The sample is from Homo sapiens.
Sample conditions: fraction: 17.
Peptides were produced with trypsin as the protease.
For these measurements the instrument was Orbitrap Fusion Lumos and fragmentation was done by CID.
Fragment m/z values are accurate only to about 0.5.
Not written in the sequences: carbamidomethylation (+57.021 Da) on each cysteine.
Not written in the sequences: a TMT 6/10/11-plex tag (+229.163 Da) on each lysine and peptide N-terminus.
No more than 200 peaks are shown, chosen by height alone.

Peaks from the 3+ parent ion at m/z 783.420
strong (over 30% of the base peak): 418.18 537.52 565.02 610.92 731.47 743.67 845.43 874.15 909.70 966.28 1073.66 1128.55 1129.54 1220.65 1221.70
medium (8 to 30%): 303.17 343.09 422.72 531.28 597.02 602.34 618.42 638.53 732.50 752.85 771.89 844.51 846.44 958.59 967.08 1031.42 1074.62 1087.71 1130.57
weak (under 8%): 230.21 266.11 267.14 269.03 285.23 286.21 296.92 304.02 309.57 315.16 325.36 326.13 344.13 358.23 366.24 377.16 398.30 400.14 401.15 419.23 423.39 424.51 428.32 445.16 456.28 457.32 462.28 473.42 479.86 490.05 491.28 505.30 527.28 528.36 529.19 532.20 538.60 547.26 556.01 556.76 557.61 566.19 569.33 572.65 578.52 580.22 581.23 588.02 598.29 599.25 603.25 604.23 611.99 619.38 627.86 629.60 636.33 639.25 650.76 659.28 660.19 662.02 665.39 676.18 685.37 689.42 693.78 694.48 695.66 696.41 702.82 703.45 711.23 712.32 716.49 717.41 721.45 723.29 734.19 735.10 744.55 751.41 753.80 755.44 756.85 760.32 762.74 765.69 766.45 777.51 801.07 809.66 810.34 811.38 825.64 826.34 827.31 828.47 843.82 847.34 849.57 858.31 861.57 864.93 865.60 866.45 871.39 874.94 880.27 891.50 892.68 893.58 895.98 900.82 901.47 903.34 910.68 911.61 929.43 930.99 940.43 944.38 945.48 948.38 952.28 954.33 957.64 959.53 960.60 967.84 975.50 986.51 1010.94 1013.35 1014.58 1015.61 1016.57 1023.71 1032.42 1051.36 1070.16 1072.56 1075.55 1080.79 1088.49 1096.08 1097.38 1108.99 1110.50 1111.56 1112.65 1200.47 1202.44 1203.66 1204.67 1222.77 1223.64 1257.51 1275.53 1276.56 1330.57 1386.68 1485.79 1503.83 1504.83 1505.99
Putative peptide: QFLILNDFPSVNEAIDQR, 98%
Elemental formula: C103[13C]4H167N26[15N]O32 | Calculated mass: 2347.2375 Da | Matched intensity: 73% | Bonds covered: 14 of 17 | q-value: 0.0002 | Order not shown by the fragments: Q1-L3, N12-E13
Peak assignments:
266.11: y4^2+
303.17: y2
418.18: y3
419.23: y3 13C
531.28: y4
532.20: y4 13C
537.52: b7^2+
565.02: y10^2+
602.34: y5
603.25: y5 13C
610.92: b8^2+
618.42: b3
619.38: b3 13C
638.53: y11^2+
731.47: b4
732.50: b4 13C
743.67: b11-H2O^2+
752.85: y13^2+
844.51: b5
845.43: y7
846.44: y7 13C
874.15: b13^2+
909.70: b14^2+
944.38: y8
945.48: y8 13C
958.59: b6
959.53: b6 13C
966.28: b15^2+
1031.42: y9
1032.42: y9 13C
1073.66: b7
1074.62: b7 13C
1087.71: b17^2+
1111.56: y10-NH3
1112.65: y10-NH3 13C
1128.55: y10
1129.54: y10 13C
1220.65: b8
1221.70: b8 13C
1503.83: b11